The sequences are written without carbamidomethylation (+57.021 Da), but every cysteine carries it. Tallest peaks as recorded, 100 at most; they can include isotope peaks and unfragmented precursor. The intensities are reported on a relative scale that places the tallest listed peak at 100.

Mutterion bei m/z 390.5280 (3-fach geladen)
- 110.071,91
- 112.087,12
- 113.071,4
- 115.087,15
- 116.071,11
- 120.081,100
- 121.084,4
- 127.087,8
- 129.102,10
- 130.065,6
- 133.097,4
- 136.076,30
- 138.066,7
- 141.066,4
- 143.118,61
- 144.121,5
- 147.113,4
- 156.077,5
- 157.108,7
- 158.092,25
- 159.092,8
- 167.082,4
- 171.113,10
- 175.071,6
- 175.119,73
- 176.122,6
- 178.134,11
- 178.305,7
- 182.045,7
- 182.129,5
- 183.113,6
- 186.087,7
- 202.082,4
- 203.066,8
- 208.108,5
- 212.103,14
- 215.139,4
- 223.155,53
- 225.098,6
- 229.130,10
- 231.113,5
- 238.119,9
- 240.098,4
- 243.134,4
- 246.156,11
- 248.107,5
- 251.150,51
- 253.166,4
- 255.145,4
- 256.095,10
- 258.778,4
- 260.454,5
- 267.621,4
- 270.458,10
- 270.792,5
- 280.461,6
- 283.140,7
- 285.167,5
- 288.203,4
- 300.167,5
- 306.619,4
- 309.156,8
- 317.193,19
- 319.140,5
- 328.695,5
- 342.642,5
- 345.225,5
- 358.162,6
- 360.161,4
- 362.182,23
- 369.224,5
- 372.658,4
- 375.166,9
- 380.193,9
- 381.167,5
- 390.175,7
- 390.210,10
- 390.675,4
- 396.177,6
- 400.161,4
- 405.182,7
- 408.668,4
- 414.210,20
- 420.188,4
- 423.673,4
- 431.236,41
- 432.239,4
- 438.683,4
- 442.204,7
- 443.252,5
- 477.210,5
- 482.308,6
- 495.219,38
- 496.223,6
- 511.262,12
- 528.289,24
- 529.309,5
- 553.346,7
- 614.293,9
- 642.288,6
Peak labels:
175.119 → y1 +R
246.156 → y2 +A
317.193 → y3 +A
431.236 → y4 +N
528.289 → y5 +P
251.150 → b2 +HL
380.193 → b3 +E
495.219 → b4 +D
642.288 → b5 +F
157.108 → y1-18
158.092 → y1-17
229.130 → y2-17
300.167 → y3-17
414.210 → y4-17
511.262 → y5-17
362.182 → b3-18
477.210 → b4-18
223.155 → a2
614.293 → a5
186.087 → internal NA
212.103 → internal PN
215.139 → internal LE-28
243.134 → internal LE
283.140 → internal PNA
358.162 → internal LED
110.071 → imm(H)
112.087 → imm(R-17)
120.081 → imm(F)
121.084 → imm(F) M+1
176.122 → y1 M+1
432.239 → y4 M+1
496.223 → b4 M+1
Proposed peptide: HLEDFPNAAR
Probability correct: 99%
Chemical formula: C51H76N16O16; Mass error: -0.3 ppm; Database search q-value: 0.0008; Species: Scylla paramamosain

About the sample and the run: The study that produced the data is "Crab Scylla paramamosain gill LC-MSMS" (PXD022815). The sample material stems from Scylla paramamosain. The peptides result from digestion with trypsin. Spectra from Orbitrap Fusion Lumos, fragmentation method HCD.